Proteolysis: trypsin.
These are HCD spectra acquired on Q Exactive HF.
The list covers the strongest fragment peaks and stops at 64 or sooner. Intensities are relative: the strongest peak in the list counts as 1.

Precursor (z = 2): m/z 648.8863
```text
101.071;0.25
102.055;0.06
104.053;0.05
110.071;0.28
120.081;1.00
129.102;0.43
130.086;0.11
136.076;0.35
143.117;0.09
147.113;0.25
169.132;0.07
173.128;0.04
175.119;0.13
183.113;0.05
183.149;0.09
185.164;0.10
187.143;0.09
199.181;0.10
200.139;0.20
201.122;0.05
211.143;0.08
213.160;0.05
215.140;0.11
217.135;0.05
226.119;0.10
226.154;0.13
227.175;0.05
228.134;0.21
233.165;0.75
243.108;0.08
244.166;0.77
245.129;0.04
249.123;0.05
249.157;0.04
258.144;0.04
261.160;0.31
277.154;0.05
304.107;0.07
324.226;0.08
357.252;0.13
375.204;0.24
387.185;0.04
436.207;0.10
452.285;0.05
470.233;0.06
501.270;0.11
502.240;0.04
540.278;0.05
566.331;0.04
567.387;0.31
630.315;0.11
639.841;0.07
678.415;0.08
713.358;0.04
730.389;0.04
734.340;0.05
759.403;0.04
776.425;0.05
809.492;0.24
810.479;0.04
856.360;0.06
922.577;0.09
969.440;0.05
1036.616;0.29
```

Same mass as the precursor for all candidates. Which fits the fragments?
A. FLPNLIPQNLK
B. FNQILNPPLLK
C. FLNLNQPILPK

The peptide is FLNLNQPILPK (C).

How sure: confident
Ion assignments: {"imm(Q)": 101.071, "imm(F)": 120.081, "y1-H2O+": 129.102, "y1-NH3+": 130.086, "y1+": 147.113, "PI-CO internal": 183.149, "IL-CO internal": 199.181, "LN-CO internal": 200.139, "PI internal": 211.143, "QP internal": 226.119, "y2-H2O+": 226.154, "IL internal": 227.175, "LN internal": 228.134, "a2+": 233.165, "NQ internal": 243.108, "y2+": 244.166, "b2+": 261.160, "PIL internal": 324.226, "y3+": 357.252, "b3+": 375.204, "QPIL internal": 452.285, "NLNQ internal": 470.233, "y5+": 567.387, "y6-NH3+": 678.415, "b6-NH3+": 713.358, "b6+": 730.389, "y7+": 809.492, "y8+": 922.577, "y9+": 1036.616}